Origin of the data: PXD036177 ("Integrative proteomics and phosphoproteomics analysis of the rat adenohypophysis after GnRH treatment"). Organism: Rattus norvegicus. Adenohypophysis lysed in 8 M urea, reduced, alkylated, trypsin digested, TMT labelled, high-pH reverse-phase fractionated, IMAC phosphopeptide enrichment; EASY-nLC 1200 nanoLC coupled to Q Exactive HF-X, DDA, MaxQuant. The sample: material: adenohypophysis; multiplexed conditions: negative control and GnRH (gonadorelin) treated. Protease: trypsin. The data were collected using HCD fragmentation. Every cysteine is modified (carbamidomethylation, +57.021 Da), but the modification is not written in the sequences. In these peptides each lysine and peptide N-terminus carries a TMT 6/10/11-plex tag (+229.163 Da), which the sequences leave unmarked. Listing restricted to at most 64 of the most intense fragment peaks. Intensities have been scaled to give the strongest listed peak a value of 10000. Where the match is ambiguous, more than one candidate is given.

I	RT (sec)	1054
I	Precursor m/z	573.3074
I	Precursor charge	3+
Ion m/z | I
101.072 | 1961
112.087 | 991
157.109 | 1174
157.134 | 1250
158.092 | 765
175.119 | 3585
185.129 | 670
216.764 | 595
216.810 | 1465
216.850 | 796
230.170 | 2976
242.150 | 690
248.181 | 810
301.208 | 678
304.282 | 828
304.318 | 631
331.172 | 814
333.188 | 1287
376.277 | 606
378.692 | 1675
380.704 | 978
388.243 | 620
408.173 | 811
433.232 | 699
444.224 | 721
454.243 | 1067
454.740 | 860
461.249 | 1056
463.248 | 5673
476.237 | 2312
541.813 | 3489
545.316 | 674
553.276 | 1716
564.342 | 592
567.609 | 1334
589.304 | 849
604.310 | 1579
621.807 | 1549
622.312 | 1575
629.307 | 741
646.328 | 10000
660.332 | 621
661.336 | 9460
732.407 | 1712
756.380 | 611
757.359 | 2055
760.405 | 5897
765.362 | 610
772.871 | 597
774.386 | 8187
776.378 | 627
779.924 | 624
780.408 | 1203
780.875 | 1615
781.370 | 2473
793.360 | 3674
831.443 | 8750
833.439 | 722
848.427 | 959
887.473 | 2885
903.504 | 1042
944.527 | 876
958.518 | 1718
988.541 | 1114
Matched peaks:
- y1 +R, 175.12
- y3 +GT, 333.19
- y4 +Q, 461.25
- y5 +Q, 589.30
- y6 +G, 646.33
- y7 +Q, 774.39
- y8 +I, 887.47
- y9 +A, 958.52
- b1 +A, 301.21
- b2 +S, 388.24
- b4 +SE, 604.31
- b5 +G, 661.34
- b6 +V, 760.41
- b7 +A, 831.44
- b8 +I, 944.53
- y1-H2O, 157.11
- y1-NH3, 158.09
- y4-NH3, 444.22
- y6-NH3, 629.31
- y7-H2O, 756.38
- y7-NH3, 757.36
- y7-H2O++, 378.69
- a6, 732.41
- internal-AI-CO, 157.13
- internal-AI, 185.13
- internal-IQ, 242.15
- Q immonium, 101.07
- R-NH3 immonium, 112.09
- intact tag, 230.17
Peptide: ASSEGVAIQGQQGTR [99%]
Formula: C67[13C]4H121N22[15N]O26; Share of listed intensity explained: 62%; Backbone bonds with an ion: 12 of 14; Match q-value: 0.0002; Organism: Rattus norvegicus; Neutral mass: 1716.900 Da